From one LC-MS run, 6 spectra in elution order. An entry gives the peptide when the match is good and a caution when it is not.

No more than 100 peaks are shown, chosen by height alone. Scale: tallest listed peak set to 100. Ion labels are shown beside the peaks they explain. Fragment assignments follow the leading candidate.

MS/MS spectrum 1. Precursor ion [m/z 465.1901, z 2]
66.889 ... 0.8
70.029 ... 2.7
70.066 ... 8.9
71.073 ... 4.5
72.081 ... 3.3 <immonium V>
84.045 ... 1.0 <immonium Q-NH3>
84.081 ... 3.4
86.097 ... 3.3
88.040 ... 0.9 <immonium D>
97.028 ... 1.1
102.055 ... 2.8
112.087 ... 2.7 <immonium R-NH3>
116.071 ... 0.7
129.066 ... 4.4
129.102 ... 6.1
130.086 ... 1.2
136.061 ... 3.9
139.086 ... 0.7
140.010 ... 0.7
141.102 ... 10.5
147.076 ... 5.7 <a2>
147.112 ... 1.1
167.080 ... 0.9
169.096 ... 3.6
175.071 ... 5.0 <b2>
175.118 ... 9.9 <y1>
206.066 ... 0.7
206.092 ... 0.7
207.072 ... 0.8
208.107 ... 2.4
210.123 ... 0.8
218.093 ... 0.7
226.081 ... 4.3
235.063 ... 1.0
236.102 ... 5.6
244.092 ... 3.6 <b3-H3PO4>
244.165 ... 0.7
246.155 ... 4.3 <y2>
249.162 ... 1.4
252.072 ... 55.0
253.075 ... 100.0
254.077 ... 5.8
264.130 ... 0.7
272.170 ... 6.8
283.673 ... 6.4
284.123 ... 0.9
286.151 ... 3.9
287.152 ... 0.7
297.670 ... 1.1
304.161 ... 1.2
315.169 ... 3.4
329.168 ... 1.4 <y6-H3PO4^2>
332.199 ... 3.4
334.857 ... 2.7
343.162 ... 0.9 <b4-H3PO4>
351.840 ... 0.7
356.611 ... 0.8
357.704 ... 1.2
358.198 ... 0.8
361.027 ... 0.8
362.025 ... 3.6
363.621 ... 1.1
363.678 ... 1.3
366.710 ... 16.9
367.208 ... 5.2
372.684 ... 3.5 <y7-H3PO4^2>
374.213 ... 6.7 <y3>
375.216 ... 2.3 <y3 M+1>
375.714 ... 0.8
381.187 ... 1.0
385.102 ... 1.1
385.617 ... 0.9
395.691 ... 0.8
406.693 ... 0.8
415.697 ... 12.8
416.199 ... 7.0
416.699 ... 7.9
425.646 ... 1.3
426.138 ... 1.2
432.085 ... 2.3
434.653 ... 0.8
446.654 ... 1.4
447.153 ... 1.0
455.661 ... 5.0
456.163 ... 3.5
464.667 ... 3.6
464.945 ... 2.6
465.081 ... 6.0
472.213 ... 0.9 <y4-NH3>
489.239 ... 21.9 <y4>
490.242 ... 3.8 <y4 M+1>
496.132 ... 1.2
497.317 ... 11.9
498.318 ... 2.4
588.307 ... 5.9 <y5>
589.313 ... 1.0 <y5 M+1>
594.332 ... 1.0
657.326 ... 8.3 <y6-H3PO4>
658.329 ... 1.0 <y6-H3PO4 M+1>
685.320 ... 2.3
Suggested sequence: SSS(+79.97)VDQAR (prob. 99%)
Modifications: phosphorylation on S3 | Calculated monoisotopic mass: 928.3651 Da | Share of listed intensity explained: 20% | Observed mass: 928.366 Da | Residues the ladder does not order: none

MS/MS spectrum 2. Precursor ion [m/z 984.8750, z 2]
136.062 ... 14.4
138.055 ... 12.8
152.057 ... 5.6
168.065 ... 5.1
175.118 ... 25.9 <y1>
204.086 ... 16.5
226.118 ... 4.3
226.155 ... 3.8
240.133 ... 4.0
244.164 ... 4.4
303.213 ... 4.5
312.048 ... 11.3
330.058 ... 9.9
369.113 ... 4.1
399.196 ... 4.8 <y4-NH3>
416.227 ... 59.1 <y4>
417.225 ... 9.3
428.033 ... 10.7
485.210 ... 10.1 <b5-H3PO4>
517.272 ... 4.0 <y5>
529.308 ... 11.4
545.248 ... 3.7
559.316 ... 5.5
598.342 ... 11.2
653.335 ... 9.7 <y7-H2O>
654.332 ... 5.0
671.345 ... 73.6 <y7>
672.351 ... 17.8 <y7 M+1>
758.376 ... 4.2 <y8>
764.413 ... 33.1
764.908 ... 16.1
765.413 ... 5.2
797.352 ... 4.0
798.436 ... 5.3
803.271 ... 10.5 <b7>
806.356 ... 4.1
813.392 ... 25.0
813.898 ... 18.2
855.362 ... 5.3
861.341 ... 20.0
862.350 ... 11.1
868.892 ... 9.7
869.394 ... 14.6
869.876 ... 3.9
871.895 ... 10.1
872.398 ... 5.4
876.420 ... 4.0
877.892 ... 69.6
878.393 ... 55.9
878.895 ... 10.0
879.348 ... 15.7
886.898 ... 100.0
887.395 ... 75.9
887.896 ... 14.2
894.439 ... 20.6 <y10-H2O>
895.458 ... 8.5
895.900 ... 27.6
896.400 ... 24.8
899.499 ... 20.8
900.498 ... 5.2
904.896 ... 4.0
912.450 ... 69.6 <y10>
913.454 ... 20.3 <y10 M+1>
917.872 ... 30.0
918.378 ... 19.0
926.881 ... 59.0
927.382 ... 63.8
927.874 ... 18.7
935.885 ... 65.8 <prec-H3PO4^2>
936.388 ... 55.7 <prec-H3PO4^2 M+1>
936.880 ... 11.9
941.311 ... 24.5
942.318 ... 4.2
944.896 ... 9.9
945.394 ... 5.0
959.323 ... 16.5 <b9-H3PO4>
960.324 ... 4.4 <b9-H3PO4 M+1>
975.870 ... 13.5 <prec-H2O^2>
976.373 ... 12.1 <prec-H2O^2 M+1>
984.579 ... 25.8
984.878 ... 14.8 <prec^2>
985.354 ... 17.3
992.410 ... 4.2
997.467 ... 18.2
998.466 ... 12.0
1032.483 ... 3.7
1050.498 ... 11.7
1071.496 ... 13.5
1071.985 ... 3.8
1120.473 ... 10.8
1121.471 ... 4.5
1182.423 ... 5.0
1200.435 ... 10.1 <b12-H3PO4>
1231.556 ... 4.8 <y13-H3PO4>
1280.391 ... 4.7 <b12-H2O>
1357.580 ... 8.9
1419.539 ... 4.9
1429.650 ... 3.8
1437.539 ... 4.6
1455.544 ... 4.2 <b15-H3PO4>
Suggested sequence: SGDRS(+79.97)GYSS(+79.97)PGSPGTPGSR (prob. 65%); else S(+79.97)GDRSGYSS(+79.97)PGSPGTPGSR (prob. 20%); else SGDRSGY(+79.97)SS(+79.97)PGSPGTPGSR (prob. 5%)
From protein: Microtubule-associated protein tau (MAPT, P57786) | Observed mass: 1967.735 Da

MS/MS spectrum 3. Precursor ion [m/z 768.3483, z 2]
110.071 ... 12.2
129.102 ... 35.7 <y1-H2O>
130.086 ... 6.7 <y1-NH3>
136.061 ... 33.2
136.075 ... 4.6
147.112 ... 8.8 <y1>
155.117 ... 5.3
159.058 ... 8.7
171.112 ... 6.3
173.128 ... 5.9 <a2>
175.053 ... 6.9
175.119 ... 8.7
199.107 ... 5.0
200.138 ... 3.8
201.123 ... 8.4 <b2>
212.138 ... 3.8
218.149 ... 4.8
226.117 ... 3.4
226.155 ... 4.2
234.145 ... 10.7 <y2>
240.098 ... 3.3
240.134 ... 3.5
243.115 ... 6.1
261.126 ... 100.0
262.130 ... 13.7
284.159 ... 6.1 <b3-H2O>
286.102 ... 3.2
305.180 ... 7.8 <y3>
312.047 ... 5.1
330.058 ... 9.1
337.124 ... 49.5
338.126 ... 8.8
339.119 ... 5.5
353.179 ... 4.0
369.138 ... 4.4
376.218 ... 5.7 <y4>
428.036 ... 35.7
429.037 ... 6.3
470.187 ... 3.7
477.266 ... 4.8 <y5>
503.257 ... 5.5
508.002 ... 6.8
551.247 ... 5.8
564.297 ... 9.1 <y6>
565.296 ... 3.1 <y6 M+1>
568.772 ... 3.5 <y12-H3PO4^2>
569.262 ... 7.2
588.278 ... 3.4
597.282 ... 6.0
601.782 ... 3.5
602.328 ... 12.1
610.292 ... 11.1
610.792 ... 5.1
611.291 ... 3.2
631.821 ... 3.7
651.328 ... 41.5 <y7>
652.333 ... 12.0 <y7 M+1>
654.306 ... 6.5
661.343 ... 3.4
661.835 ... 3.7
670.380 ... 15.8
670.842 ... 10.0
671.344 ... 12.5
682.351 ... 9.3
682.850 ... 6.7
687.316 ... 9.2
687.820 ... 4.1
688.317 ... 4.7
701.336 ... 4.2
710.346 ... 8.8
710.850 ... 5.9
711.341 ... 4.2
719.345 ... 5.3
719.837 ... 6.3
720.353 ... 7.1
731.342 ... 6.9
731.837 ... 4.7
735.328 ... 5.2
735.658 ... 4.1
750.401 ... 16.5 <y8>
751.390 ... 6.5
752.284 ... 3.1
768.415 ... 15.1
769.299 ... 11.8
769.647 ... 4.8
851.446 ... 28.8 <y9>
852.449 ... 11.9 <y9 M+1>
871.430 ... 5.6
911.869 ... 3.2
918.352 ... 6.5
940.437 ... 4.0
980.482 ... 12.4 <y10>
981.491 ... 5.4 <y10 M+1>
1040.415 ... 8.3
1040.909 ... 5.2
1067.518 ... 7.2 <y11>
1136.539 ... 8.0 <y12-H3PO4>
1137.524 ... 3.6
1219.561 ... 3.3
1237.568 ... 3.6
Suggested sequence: LSTS(+79.97)SETVSSTAASK (prob. 90%); else LST(+79.97)SSETVSSTAASK (prob. 5%)
Modifications: phosphorylation on S4 | Calculated monoisotopic mass: 1534.6764 Da | Share of listed intensity explained: 28% | From protein: Neuronal tyrosine-phosphorylated phosphoinositide-3-kinase adaptor 2 (NYAP2, A0A1D5QY88) | Observed mass: 1534.682 Da | Residues the ladder does not order: L1-S2, T3-S4

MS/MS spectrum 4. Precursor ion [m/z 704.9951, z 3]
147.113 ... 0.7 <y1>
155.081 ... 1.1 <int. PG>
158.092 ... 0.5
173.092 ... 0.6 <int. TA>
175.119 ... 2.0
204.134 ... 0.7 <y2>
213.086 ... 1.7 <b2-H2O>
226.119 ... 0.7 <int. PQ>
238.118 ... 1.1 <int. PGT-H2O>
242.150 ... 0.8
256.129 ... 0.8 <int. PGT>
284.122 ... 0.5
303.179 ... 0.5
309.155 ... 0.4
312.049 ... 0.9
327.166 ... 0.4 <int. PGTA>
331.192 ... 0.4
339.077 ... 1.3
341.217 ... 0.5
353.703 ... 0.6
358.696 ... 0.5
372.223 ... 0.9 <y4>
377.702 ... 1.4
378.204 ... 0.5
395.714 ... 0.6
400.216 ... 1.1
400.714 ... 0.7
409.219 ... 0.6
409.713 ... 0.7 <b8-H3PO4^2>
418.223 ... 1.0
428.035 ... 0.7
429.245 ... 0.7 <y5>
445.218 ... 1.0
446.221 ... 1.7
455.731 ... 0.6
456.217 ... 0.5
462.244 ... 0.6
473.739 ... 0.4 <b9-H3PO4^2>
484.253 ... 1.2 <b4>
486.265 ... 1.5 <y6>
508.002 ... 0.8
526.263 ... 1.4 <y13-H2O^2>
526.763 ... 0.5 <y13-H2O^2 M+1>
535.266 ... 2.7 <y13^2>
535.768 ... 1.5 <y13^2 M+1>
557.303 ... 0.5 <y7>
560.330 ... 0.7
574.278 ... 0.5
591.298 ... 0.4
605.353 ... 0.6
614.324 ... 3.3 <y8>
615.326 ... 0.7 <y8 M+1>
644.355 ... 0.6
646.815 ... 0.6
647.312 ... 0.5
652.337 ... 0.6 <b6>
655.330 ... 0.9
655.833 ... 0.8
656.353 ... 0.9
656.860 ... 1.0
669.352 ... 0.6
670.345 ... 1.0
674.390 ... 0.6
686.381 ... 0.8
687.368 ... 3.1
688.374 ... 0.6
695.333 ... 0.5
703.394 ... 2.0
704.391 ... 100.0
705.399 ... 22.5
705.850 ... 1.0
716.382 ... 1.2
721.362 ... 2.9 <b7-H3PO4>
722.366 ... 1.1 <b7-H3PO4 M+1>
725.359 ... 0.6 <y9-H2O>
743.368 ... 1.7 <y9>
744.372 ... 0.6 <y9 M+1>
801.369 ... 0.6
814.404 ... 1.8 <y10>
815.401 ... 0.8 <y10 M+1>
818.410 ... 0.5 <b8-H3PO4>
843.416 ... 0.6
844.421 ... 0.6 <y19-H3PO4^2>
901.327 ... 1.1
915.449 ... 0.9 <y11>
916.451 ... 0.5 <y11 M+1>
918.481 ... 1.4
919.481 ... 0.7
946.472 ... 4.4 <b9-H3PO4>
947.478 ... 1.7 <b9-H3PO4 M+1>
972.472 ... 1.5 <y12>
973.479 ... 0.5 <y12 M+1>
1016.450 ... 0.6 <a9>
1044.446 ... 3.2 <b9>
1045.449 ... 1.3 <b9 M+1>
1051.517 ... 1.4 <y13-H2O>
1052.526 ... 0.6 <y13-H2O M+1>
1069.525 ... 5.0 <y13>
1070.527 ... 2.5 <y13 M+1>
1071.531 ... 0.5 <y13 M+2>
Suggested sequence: (+42.01)-STPRPAS(+79.97)PQPGTAEGAGGPAGK (prob. 99%)
Modifications: acetylation on the N-terminus and phosphorylation on S7 | Calculated monoisotopic mass: 2111.9637 Da | Share of listed intensity explained: 26% | From protein: LBH domain containing 2 (LBHD2, A0A1D5QZI1) | Observed mass: 2111.963 Da | Residues the ladder does not order: S1-R4, P5-A6, S7-Q9, P19-A20

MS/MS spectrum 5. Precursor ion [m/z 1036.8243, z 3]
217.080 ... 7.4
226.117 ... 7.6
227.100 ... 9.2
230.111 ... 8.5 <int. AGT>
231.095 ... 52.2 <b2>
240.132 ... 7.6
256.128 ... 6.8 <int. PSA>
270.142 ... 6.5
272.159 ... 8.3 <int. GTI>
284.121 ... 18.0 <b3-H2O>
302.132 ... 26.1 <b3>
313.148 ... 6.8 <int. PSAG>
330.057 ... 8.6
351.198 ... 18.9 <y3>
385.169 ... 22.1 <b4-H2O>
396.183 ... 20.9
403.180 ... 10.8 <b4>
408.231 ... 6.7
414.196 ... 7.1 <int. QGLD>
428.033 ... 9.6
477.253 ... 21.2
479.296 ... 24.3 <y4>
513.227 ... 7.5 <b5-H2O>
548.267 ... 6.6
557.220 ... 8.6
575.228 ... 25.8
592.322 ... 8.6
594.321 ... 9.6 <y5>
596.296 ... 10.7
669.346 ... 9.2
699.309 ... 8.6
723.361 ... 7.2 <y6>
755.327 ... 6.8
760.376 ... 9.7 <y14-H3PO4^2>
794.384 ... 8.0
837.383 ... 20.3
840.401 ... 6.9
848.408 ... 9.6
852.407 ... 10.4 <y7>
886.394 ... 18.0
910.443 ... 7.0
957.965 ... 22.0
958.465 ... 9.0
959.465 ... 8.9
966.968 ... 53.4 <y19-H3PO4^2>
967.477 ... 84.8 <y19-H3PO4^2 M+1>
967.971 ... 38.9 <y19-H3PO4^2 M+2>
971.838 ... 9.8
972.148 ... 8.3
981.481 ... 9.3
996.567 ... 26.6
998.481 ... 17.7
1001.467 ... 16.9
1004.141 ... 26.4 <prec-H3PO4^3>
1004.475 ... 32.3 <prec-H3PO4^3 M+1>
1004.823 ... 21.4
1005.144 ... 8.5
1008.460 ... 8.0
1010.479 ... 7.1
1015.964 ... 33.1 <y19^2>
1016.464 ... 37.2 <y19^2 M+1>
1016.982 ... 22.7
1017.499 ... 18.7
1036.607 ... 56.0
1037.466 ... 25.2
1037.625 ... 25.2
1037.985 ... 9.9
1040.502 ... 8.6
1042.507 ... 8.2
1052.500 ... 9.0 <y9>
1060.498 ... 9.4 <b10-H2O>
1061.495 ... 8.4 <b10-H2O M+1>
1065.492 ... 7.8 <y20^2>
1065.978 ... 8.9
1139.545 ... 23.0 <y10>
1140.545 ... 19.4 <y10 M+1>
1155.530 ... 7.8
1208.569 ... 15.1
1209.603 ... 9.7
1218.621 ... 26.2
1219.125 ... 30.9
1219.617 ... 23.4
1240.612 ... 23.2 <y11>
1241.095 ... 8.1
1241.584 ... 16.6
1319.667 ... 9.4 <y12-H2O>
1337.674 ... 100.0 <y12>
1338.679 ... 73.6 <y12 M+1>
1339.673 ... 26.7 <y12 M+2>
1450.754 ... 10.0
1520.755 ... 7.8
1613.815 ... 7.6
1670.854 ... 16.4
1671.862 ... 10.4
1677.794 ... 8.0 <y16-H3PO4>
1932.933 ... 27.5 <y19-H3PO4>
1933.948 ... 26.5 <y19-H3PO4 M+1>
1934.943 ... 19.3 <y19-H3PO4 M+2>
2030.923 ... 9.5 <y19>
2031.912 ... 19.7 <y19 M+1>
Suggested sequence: TEATQGLDYVPSAGTIS(+79.97)PTSSLEEDKGFK (prob. 70%); else TEATQGLDYVPSAGTISPT(+79.97)SSLEEDKGFK (prob. 10%)
Observed mass: 3107.451 Da

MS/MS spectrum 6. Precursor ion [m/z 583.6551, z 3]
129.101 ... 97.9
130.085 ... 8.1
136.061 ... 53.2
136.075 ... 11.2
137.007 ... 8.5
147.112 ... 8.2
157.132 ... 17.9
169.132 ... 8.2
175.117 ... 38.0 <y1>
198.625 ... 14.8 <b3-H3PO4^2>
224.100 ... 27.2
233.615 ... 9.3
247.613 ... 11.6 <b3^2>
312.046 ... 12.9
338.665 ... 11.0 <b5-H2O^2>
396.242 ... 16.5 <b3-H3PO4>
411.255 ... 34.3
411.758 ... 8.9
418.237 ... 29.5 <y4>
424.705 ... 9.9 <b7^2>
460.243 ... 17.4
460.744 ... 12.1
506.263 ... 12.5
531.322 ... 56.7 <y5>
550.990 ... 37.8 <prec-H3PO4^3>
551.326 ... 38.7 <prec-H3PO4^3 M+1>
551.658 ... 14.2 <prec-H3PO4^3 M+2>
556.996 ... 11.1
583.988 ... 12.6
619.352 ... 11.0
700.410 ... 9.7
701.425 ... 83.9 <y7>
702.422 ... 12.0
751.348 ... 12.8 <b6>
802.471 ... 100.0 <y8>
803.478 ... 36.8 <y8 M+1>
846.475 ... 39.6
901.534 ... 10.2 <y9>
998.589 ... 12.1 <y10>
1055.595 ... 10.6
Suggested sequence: RRT(+79.97)LSGPVTGLLATAR (prob. 95%)
Modifications: phosphorylation on T3 | Calculated monoisotopic mass: 1747.9458 Da | Share of listed intensity explained: 54% | Observed mass: 1747.943 Da | Residues the ladder does not order: R1-T3, L4-G6, G10-L11, A13-A15

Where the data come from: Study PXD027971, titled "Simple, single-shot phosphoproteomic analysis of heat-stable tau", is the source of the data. Organisms in this study: Macaca mulatta and Rattus norvegicus. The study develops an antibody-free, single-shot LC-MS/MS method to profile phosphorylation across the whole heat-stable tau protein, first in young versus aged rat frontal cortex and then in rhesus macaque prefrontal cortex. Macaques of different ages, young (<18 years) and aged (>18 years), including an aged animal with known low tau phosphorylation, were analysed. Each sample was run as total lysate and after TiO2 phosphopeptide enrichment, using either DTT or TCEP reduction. Sample conditions: material: dorsolateral prefrontal cortex; time: 25.3 years of age; age group: aged; extract: heat-stable fraction, TiO2 phosphopeptide enrichment. Cleavage enzyme: trypsin. Instrument = Q Exactive.